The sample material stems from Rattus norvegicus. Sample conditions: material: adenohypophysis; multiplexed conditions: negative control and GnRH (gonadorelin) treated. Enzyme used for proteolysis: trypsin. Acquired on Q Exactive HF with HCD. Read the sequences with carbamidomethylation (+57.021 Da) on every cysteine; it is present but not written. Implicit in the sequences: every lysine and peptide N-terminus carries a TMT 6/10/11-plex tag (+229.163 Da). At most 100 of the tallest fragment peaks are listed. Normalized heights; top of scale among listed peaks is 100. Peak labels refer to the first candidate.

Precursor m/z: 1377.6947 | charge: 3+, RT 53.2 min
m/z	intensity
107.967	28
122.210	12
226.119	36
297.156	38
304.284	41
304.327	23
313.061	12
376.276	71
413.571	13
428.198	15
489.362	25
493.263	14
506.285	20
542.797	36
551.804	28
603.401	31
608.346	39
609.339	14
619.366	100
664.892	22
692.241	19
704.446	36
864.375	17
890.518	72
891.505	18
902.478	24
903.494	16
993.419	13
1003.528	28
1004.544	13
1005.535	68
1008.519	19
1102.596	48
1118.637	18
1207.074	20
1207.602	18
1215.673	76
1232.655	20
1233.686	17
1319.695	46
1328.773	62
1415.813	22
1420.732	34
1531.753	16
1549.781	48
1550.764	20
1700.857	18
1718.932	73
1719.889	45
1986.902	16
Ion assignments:
int. PQ 226.119
int. PQA 297.156
y1 376.276
int. PQAM 428.198
y2 489.362
b2 506.285
y3 603.401
b3 619.366
y4 704.446
y6 890.518
b6 902.478
b7 1003.528
y7 1005.535
b8 1102.596
y8 1118.637
y19^2+ 1207.074
b9 1215.673
y9 1232.655
y10 1319.695
b10 1328.773
b11 1415.813
y11 1420.732
y12-H2O 1531.753
y12 1549.781
b14 1718.932
Match: EFIPADTVLLSSSEPQAMCYIETSNLDGETNLK (prob. 99%)
PTMs: only the fixed ones; Precursor error: +3.4 ppm; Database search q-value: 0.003; From protein: Phospholipid-transporting ATPase (Atp8a1, A6JDA0); Neutral mass: 4130.062 Da